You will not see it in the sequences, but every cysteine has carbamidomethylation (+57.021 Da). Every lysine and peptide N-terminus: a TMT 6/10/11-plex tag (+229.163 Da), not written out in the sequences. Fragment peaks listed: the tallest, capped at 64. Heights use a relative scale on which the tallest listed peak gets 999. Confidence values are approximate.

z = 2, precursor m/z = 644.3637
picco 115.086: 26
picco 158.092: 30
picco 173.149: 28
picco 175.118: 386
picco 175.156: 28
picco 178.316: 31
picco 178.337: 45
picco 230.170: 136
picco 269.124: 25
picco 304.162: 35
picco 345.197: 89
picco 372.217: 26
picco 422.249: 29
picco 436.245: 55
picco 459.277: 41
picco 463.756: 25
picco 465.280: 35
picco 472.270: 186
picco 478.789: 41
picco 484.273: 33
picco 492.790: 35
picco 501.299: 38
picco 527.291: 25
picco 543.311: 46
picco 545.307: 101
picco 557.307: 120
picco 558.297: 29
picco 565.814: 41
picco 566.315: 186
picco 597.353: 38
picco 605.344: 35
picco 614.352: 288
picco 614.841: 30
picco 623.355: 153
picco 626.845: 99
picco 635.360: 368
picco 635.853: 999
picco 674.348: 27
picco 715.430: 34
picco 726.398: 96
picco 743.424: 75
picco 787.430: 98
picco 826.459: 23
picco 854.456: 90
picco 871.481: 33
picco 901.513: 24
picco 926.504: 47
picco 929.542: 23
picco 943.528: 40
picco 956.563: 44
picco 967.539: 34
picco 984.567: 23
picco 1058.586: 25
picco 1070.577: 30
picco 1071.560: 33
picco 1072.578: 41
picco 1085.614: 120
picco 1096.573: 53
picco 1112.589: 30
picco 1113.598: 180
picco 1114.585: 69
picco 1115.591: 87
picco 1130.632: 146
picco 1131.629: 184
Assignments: y1 = 175.12; y2 = 304.16; y4 = 545.31; y5 = 674.35; y6 = 787.43; y7 = 943.53; y7 2+ = 472.27; b1 = 345.20; b2 = 501.30; b4 = 743.42; b4 2+ = 372.22; b5 = 871.48; b5 2+ = 436.25; b6 = 984.57; b6 2+ = 492.79; b7 = 1113.60; b7 2+ = 557.31; y1-NH3 = 158.09; y4-H2O = 527.29; y7-NH3 = 926.50; y7-NH3 2+ = 463.76; b2-NH3 = 484.27; b3-NH3 = 597.35; b4-NH3 = 726.40; b5-NH3 = 854.46; b6-NH3 = 967.54; b7-NH3 = 1096.57; a4 = 715.43; a7 = 1085.61; precursor-H2O 2+ = 635.36; precursor-NH3 2+ = 635.85; cleaved tag = 230.17
Top hit: DRLEQLER
Confidence in the match: 99%
Modified residues: only the fixed ones
Formula: C51[13C]4H95N16[15N]O18
Calculated mass: 1286.7146 Da
Bond coverage: 7 of 7
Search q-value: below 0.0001
Precursor neutral mass: 1286.713 Da
Order taken from the database: none

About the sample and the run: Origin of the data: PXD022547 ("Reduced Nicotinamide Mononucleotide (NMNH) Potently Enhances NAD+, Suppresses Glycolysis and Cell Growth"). The sample material stems from Homo sapiens. Conditions of this sample: material: cultured cells. The sample was digested using trypsin. Mass spectrometer: Orbitrap Fusion Lumos. Fragmentation method: HCD.